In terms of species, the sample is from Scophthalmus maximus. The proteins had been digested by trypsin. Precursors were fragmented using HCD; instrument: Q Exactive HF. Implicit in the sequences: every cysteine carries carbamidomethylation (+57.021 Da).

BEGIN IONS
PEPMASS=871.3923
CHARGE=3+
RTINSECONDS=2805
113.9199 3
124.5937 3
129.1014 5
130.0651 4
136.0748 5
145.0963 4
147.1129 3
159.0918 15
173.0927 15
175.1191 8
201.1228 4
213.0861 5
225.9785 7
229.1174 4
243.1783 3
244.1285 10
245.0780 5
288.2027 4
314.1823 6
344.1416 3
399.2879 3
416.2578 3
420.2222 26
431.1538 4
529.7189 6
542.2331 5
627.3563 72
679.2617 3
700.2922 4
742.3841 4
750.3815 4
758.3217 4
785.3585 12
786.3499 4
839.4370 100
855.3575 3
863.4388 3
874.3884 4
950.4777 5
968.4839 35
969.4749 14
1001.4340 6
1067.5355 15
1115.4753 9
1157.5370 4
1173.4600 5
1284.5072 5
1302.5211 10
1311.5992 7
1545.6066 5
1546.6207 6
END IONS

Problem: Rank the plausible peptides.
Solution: TAAPCGNLSENWDEVEPDPNQLR
Confidence: 0.99
Could also be: none

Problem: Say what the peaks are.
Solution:
| m/z | ion |
|---|---|
| 175.1191 | y_1 |
| 288.2027 | y_2 |
| 416.2578 | y_3 |
| 627.3563 | y_5 |
| 314.1823 | y_5^2 |
| 742.3841 | y_6 |
| 839.4370 | y_7 |
| 420.2222 | y_7^2 |
| 968.4839 | y_8 |
| 1067.5355 | y_9 |
| 173.0927 | b_2 |
| 244.1285 | b_3 |
| 785.3585 | b_8 |
| 1001.4340 | b_10 |
| 1115.4753 | b_11 |
| 950.4777 | y_8-18 |
| 855.3575 | b_9-17 |
| 145.0963 | a_2 |
| 201.1228 | internal LS |
| 213.0861 | internal PD |
| 229.1174 | internal EV |
| 245.0780 | internal DE |
| 431.1538 | internal WDE |
| 159.0918 | imm. W |

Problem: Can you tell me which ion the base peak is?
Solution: The ion at m/z 839.4370 is y_7, corresponding to the last 7 residues (PDPNQLR), charge 1+.

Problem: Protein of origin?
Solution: Homogentisate 1,2-dioxygenase (hgd, A0A8D3EB98), residues 113 to 135; the same sequence is also encoded elsewhere (other genes: 1).

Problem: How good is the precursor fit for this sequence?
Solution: The mass error is -2.2 ppm, as the calculated m/z is 871.3942.